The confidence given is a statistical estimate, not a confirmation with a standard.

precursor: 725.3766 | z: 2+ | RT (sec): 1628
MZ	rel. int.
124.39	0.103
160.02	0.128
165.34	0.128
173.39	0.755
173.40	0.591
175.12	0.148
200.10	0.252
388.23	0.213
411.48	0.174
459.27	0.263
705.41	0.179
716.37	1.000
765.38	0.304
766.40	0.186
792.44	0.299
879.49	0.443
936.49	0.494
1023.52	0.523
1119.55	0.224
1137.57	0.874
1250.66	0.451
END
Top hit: QALNSGSSFVAAAAR (prob. 99%)
PTMs: none; Formula: C61H100N20O21; Theoretical neutral mass: 1448.7372 Da; Mass error: +1.0 ppm; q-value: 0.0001; Protein: DNA polymerase I (polA, A0A0D8FRM4); Neutral mass: 1448.739 Da
Peak annotations: {"175.12": "y1", "200.10": "b2", "388.23": "y4", "459.27": "y5", "705.41": "y7", "716.37": "precursor-18(2+)", "792.44": "y8", "936.49": "y10", "1023.52": "y11", "1119.55": "y12-18", "1137.57": "y12", "1250.66": "y13"}

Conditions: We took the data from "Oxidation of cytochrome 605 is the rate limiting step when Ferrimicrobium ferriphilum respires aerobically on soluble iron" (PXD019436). Material from Ferrimicrobium acidiphilum DSM 19497 was analysed. The sample: run type: fraction series; strain: DSM 19497; material: cells; fraction: basic reverse phase fraction 08. The proteins had been digested by trypsin. Setup: Orbitrap Fusion, HCD.